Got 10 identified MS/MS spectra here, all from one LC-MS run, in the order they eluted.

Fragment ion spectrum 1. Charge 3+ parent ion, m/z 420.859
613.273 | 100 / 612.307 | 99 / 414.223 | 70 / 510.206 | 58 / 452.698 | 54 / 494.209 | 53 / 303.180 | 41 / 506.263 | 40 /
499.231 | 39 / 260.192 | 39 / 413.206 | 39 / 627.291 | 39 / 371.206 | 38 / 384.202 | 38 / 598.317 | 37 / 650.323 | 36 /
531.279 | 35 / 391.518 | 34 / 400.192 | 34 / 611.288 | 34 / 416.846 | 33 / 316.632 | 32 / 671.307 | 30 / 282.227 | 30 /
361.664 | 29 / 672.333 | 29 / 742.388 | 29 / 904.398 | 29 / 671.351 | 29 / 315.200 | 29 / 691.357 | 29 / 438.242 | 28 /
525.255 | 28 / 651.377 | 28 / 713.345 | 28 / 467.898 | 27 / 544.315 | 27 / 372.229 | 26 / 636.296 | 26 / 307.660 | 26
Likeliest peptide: AAVDAGYADHDR
ID confidence: 90%
Peak assignments:
- 613.273: y5
- 904.398: y8
- 452.698: y8++
- 510.206: y9++

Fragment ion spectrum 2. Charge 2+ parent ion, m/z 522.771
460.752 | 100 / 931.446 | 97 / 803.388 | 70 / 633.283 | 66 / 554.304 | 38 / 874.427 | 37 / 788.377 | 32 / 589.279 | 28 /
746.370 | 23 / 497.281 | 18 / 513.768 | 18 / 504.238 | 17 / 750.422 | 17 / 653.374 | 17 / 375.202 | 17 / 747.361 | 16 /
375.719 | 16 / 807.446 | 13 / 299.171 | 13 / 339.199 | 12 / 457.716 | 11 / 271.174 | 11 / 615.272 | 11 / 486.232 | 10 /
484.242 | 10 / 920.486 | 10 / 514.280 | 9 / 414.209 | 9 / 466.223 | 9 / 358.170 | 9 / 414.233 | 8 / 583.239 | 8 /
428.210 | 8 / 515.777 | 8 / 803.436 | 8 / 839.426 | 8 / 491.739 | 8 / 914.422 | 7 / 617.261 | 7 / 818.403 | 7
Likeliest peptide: IGAGLEENNK
ID confidence: 99%
Peak assignments:
- 375.202: y3
- 504.238: y4
- 633.283: y5
- 746.370: y6
- 803.388: y7
- 874.427: y8
- 931.446: y9
- 466.223: y9++
- 299.171: b4
- 358.170: y3-NH3
- 486.232: y4-H2O
- 615.272: y5-H2O
- 914.422: y9-NH3
- 457.716: y9-NH3++
- 271.174: a4
- 513.768: prec-H2O++

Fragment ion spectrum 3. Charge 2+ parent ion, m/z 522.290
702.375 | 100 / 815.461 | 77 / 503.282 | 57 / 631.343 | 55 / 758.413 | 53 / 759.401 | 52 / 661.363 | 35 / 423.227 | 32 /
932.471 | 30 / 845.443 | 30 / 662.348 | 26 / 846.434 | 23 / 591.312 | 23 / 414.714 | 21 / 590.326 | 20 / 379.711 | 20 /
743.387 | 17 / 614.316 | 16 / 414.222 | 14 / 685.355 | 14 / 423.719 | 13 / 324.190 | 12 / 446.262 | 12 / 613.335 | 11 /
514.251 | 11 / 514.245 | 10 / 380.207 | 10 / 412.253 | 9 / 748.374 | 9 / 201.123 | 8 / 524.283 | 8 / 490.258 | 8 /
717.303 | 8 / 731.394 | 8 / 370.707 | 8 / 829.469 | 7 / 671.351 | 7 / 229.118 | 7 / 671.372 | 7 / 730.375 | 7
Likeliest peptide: EVLAQGGIEK
ID confidence: 99%
Peak assignments:
- 446.262: y4
- 503.282: y5
- 631.343: y6
- 702.375: y7
- 815.461: y8
- 229.118: b2
- 613.335: y6-H2O
- 614.316: y6-NH3
- 685.355: y7-NH3
- 324.190: b3-H2O
- 201.123: a2
- 412.253: internal-VLAQ

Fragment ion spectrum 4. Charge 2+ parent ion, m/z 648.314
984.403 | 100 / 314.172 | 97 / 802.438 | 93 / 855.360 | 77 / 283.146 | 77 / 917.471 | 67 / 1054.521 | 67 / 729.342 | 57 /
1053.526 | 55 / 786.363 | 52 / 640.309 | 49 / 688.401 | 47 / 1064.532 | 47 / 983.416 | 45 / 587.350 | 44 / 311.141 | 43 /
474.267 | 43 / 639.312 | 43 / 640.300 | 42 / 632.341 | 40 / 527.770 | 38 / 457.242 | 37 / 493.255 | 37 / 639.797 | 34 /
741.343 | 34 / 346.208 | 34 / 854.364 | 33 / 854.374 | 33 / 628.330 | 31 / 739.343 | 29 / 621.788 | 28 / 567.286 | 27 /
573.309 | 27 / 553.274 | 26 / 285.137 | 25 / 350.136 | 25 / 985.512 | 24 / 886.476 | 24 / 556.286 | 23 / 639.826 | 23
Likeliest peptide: GSSFDNTIQAQK
ID confidence: 99%
Peak assignments:
- 346.208: y3
- 474.267: y4
- 587.350: y5
- 688.401: y6
- 802.438: y7
- 917.471: y8
- 1064.532: y9
- 457.242: y4-NH3
- 567.286: y10-H2O++
- 639.312: prec-H2O++
- 639.797: prec-NH3++
- 350.136: internal-SFD
- 640.300: prec-NH3++ M+1

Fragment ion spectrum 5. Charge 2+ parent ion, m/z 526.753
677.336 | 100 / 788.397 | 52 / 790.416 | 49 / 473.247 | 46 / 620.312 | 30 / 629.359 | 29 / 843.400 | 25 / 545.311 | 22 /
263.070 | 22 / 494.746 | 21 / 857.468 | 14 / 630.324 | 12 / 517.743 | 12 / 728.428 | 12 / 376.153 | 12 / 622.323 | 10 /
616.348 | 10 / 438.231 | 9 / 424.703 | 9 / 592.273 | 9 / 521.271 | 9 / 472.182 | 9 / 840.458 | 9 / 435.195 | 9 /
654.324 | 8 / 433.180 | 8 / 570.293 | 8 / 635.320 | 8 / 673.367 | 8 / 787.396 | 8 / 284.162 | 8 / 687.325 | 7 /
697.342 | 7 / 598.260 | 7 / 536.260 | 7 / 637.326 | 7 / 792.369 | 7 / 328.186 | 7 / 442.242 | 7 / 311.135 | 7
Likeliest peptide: DM(+15.99)IGFGGSPR
ID confidence: 90%
Peak assignments:
- 473.247: y5
- 620.312: y6
- 677.336: y7
- 790.416: y8
- 263.070: b2
- 376.153: b3
- 494.746: prec-CH4SO++
- 517.743: prec-H2O++

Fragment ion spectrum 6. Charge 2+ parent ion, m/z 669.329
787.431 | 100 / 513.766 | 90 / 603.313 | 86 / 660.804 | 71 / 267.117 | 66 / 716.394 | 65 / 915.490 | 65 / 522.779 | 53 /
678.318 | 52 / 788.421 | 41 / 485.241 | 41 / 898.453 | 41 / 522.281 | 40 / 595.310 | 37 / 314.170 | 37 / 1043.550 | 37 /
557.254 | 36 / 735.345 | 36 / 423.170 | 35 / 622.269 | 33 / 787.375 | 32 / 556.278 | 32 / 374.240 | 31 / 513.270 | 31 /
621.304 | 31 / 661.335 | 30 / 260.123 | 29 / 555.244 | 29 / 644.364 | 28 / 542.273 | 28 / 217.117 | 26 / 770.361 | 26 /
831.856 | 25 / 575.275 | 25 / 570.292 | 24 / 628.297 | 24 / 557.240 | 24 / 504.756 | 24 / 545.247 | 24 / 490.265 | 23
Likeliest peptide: MYQQAINDINK
ID confidence: 99%
Peak assignments:
- 374.240: y3
- 603.313: y5
- 716.394: y6
- 787.431: y7
- 915.490: y8
- 1043.550: y9
- 522.281: y9++
- 423.170: b3
- 622.269: b5
- 735.345: b6
- 513.270: y9-H2O++
- 513.766: y9-NH3++
- 267.117: a2

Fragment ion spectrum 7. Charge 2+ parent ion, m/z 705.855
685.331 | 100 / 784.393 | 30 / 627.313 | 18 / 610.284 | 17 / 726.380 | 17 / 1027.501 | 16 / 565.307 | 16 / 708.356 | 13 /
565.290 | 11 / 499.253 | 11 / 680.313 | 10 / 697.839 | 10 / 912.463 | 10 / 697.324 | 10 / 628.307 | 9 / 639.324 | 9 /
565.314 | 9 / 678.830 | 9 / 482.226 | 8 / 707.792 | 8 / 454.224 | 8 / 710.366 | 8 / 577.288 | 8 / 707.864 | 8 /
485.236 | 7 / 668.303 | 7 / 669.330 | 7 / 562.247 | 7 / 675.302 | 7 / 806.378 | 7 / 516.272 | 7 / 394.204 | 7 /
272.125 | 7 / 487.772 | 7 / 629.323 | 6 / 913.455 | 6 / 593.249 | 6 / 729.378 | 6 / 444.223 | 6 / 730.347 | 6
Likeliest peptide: AAELNQVPYYSR
ID confidence: 90%
Peak assignments:
- 685.331: y5
- 784.393: y6
- 912.463: y7
- 272.125: b3
- 499.253: b5
- 627.313: b6
- 726.380: b7
- 668.303: y5-NH3
- 482.226: b5-NH3
- 610.284: b6-NH3
- 485.236: internal-ELNQ

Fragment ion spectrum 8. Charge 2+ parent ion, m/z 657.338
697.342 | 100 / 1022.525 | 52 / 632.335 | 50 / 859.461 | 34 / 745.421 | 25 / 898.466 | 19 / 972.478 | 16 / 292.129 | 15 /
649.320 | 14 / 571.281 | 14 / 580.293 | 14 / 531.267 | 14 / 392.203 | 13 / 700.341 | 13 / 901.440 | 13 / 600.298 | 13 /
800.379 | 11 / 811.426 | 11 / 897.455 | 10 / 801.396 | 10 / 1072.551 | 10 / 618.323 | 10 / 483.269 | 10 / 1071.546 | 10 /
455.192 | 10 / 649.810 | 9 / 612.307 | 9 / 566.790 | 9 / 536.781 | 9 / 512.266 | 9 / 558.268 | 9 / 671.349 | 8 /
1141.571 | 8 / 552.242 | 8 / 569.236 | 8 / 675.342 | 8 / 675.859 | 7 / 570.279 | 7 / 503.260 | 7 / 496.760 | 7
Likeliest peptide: YQYNITDQIR
ID confidence: 90%
Peak assignments:
- 632.335: y5
- 745.421: y6
- 859.461: y7
- 1022.525: y8
- 292.129: b2
- 455.192: b3
- 569.236: b4
- 566.790: y9-H2O++
Probably co-isolated: YAVSHLETAVSLPANHMK (3+), giving b5 558.268, b6 671.349, y6 697.342, y8 897.455, b8 901.440, b9 972.478, b10 1071.546

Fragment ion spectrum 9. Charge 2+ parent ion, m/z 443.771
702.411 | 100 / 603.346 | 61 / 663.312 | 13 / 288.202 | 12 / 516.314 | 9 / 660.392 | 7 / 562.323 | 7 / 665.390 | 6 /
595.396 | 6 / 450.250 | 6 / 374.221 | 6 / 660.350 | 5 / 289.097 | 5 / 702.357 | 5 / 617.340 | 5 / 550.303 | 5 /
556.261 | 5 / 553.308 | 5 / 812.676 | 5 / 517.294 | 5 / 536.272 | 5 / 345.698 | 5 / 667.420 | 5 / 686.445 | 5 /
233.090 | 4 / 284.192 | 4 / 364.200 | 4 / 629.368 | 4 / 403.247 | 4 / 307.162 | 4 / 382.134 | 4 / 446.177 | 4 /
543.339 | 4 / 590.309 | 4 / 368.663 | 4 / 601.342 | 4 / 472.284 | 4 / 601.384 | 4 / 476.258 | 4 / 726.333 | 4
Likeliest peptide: AIVSIDIR
ID confidence: 95%
Peak assignments:
- 288.202: y2
- 516.314: y4
- 603.346: y5
- 702.411: y6
- 284.192: b3

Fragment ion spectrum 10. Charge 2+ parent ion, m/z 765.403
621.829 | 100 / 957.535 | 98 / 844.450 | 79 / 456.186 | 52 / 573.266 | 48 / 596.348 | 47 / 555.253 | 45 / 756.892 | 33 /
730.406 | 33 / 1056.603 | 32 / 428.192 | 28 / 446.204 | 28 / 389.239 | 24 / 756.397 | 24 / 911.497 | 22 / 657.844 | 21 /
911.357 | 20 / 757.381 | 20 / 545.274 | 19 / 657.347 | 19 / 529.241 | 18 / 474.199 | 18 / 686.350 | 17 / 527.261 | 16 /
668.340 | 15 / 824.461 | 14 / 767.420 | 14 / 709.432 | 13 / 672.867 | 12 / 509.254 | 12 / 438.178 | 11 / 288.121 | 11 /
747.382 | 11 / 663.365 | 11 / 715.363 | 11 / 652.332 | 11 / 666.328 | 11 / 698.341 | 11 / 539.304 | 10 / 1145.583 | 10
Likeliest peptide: EGTWVLNNNIELK
ID confidence: 99%
Peak assignments:
- 389.239: y3
- 730.406: y6
- 844.450: y7
- 957.535: y8
- 1056.603: y9
- 288.121: b3
- 474.199: b4
- 573.266: b5
- 686.350: b6
- 663.365: y11-H2O++
- 456.186: b4-H2O
- 555.253: b5-H2O
- 668.340: b6-H2O
- 446.204: a4
- 545.274: a5
- 756.397: prec-H2O++
- 756.892: prec-NH3++

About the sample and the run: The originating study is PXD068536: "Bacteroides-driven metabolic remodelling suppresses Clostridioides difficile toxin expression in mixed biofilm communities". The origin of the sample is Phocaeicola dorei CL02T00C15. The sample was digested using trypsin. Analysis was carried out on timsTOF Pro.